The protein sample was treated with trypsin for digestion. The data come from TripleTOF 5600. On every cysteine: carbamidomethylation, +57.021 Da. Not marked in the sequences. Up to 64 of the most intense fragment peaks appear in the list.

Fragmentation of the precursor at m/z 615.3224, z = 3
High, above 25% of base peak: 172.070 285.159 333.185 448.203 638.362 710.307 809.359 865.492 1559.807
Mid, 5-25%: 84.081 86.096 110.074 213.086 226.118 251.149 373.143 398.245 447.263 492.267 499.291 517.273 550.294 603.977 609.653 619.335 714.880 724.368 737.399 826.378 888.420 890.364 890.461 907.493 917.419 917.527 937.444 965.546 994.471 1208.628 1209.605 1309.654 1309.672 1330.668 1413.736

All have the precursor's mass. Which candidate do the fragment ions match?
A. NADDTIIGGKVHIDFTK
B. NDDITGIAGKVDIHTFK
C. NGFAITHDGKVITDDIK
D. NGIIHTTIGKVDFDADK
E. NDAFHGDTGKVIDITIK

D, sequence NGIIHTTIGKVDFDADK. Matched b and y ions per candidate: 0 for A, 0 for B, 1 for C, 12 for D and 0 for E.

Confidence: near certain, 99%
Assignments: 84.081 (imm. K-17); 86.096 (imm. L/I); 110.074 (imm. H); 172.070 (b2); 251.149 (int(IH)); 285.159 (b3); 398.245 (b4); 448.203 (y4); 609.653 (parent-17^3); 710.307 (y6); 737.399 (b7); 809.359 (y7); 890.461 (b9-17); 907.493 (b9); 994.471 (y9); 1208.628 (y11); 1309.672 (y12); 1559.807 (y14)